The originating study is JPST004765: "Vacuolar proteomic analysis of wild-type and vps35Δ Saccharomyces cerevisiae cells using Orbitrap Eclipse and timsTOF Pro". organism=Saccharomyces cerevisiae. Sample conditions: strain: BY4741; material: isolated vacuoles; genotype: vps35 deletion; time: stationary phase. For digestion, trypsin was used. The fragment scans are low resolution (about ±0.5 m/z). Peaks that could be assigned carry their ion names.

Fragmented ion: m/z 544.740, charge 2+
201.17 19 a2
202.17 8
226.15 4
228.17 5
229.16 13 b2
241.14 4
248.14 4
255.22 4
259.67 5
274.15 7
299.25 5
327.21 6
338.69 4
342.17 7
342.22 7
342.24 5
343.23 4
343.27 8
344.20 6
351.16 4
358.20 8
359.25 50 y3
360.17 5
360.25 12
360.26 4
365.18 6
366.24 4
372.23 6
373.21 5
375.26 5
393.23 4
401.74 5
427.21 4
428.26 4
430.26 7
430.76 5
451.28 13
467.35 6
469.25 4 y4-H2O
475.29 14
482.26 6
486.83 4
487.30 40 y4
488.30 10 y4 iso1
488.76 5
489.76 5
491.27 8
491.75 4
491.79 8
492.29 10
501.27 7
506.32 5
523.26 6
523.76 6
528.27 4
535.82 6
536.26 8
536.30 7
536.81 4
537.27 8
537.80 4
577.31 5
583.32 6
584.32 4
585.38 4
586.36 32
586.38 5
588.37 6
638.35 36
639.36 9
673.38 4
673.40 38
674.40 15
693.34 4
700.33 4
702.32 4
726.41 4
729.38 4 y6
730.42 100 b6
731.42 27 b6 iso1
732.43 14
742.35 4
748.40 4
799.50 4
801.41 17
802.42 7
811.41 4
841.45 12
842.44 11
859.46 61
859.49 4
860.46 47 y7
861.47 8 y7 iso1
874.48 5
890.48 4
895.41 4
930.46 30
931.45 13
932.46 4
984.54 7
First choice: NNMNQQDPK 80%